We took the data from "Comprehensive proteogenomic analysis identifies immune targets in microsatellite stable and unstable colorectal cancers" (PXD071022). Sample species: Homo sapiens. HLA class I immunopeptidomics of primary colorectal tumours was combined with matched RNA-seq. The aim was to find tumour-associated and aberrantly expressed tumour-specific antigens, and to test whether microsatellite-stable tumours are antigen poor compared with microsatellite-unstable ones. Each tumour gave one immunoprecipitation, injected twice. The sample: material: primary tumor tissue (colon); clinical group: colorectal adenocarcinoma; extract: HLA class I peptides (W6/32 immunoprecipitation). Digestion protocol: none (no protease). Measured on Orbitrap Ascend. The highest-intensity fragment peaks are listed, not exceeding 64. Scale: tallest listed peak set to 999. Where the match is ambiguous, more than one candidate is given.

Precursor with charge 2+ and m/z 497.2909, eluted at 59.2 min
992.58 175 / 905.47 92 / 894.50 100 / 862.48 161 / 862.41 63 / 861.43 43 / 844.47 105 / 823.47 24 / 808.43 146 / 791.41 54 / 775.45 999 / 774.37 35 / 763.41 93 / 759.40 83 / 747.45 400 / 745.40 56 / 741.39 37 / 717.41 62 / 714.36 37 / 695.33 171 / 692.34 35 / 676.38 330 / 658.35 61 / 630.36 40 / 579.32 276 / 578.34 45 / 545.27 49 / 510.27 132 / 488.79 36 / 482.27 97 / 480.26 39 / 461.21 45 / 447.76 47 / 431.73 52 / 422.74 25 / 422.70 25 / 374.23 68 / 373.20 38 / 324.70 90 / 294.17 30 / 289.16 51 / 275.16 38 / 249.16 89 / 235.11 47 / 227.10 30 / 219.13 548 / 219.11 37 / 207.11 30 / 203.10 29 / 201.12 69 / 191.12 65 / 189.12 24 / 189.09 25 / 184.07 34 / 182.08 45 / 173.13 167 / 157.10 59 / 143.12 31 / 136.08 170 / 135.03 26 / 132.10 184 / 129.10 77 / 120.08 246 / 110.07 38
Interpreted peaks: 132.10 (y1 +L), 219.13 (y2 +S), 894.50 (y8), 447.76 (y8 2+), 482.27 (b4), 579.32 (b5 +P), 676.38 (b6 +P), 775.45 (b7 +V), 862.48 (b8 +S), 201.12 (y2-H2O), 844.47 (b8-H2O), 422.74 (b8-H2O 2+), 747.45 (a7), 227.10 (int(EP)), 480.26 (int(PREP))
Shortlist:
#1 VPREPPVSL (0.99)
Chemical formula: C45H76N12O13 | Theoretical neutral mass: 992.5655 Da | Matched intensity: 51% | Protein match: GPI ethanolamine phosphate transferase 3, catalytic subunit (PIGO, Q8TEQ8) | Residues: 90-98 | Neutral mass: 992.567 Da